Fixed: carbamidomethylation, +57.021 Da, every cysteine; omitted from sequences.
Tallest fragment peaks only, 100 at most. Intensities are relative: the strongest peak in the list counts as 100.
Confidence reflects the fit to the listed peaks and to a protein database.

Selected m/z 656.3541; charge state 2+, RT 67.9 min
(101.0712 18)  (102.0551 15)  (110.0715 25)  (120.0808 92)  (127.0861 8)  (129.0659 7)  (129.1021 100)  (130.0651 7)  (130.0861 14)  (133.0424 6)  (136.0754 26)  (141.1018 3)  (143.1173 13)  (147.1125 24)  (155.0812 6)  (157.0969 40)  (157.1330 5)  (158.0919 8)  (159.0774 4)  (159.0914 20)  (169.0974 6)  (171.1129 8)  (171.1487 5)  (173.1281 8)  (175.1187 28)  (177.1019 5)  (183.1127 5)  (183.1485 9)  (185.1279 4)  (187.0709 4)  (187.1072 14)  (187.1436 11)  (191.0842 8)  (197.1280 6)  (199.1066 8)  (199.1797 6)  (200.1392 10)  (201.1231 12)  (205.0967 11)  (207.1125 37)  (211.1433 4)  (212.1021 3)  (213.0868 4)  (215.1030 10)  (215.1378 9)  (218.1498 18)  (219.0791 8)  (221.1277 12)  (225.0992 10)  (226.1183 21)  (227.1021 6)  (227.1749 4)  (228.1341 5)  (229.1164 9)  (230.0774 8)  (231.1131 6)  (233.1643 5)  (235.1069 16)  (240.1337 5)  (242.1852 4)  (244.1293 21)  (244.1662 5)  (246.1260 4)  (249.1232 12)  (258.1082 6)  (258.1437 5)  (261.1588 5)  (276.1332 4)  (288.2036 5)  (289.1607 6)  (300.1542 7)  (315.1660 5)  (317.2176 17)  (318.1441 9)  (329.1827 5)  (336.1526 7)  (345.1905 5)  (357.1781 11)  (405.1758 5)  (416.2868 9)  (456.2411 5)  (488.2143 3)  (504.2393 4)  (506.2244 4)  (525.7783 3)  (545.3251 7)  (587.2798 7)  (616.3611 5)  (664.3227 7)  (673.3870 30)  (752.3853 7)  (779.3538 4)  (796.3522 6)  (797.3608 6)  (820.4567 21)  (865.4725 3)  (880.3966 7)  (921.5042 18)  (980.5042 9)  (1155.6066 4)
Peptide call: GVSFTFGAEVVAK
P(correct): 99%
Elemental formula: C61H94N14O18
Calculated mass: 1310.6871 Da
Bonds covered: 11 of 12
Observed mass: 1310.694 Da
Order taken from the database: G1-V2
Interpreted peaks:
147.1125 → y1
218.1498 → y2
317.2176 → y3
416.2868 → y4
545.3251 → y5
616.3611 → y6
673.3870 → y7
820.4567 → y8
921.5042 → y9
1155.6066 → y11
157.0969 → b2
244.1293 → b3
130.0861 → y1-NH3
200.1392 → y2-H2O
201.1231 → y2-NH3
226.1183 → b3-H2O
129.1021 → a2
101.0712 → internal-GA-CO
129.0659 → internal-GA
143.1173 → internal-VA-CO
169.0974 → internal-VS-H2O
171.1129 → internal-VA
177.1019 → internal-FG-CO
187.1072 → internal-VS
205.0967 → internal-FG
207.1125 → internal-SF-CO
221.1277 → internal-FT-CO
229.1164 → internal-EV
231.1131 → internal-FT-H2O
235.1069 → internal-SF
249.1232 → internal-FT
258.1082 → internal-GAE
276.1332 → internal-FGA
300.1542 → internal-AEV
318.1441 → internal-SFT-H2O
336.1526 → internal-SFT
357.1781 → internal-GAEV
405.1758 → internal-FGAE
102.0551 → imm. E
120.0808 → imm. F

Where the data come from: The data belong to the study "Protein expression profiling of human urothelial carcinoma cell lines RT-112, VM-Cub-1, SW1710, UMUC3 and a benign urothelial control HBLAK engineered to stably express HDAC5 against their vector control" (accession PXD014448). organism=Homo sapiens. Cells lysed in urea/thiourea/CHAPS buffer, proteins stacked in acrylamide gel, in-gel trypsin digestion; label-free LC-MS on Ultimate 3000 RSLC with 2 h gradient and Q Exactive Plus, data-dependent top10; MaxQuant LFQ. The sample: strain: UM-UC-3; material: cultured cells; genotype: HDAC5 overexpression (lentiviral); health: urothelial carcinoma; medium: DMEM GlutaMAX with 10% fetal calf serum. Proteins were cut into peptides with trypsin. The peptide ions were fragmented by HCD.